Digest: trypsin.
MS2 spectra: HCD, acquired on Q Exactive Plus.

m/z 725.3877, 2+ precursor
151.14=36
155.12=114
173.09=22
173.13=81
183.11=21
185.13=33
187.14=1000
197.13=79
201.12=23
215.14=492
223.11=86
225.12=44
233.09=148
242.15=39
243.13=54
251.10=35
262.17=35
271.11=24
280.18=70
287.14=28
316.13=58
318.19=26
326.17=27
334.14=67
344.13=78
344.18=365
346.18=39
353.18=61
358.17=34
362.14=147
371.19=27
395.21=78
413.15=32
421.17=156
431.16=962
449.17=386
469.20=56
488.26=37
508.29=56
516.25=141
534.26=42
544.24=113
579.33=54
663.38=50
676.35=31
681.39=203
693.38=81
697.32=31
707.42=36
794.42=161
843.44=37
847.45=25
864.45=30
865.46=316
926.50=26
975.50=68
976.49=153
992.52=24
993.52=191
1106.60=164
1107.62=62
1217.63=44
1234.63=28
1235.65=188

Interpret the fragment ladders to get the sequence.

Given a precursor m/z of 725.3877 and a charge of 2+, the neutral mass equals 1448.761 Da.

In the y series, reading runs from the C-terminus and begins at water plus a proton (19.018):
y1 151.14: +132.12 = K(+4.03)
y2 280.18: +129.04 = E
y3 395.21: +115.03 = D
y4 508.29: +113.08 = L/I
y5 579.33: +71.04 = A
y6 693.38: +114.05 = N
y7 794.42: +101.04 = T
y8 865.46: +71.04 = A
y9 993.52: +128.06 = Q
y10 1106.60: +113.08 = L/I
y11 1235.65: +129.05 = E
Mass difference, last y ion to MH+: 214.12 = a gap consistent with L/I + T

Take a proton (1.007) as the start and read the b series from the N-terminus:
b2 215.14: +214.13 = a gap consistent with L/I + T
b3 344.18: +129.04 = E

So far the sequence reads <214.13>ELQATNALDEK(+4), with masses in place of the unread parts. Leu and Ile weigh the same, so both are written L.

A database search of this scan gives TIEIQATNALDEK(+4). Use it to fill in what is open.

- TI: calculated 214.132, observed 214.13
The whole peptide comes to 1448.766 Da, against 1448.761 measured.

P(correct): 0.99
Fragment matches:
| m/z | ion |
|---|---|
| 151.14 | y1 |
| 280.18 | y2 |
| 395.21 | y3 |
| 508.29 | y4 |
| 579.33 | y5 |
| 693.38 | y6 |
| 794.42 | y7 |
| 865.46 | y8 |
| 993.52 | y9 |
| 1106.60 | y10 |
| 1235.65 | y11 |
| 215.14 | b2 |
| 344.18 | b3 |
| 262.17 | y2-H2O |
| 676.35 | y6-NH3 |
| 847.45 | y8-H2O |
| 975.50 | y9-H2O |
| 976.49 | y9-NH3 |
| 488.26 | y9-H2O(2+) |
| 1217.63 | y11-H2O |
| 197.13 | b2-H2O |
| 326.17 | b3-H2O |
| 187.14 | a2 |
| 173.09 | internal AT |
| 185.13 | internal AL |
| 225.12 | internal IE-H2O |
| 242.15 | internal IQ |
| 243.13 | internal IE |
| 287.14 | internal ATN |
| 353.18 | internal EIQ-H2O |
| 358.17 | internal ATNA |
| 371.19 | internal EIQ |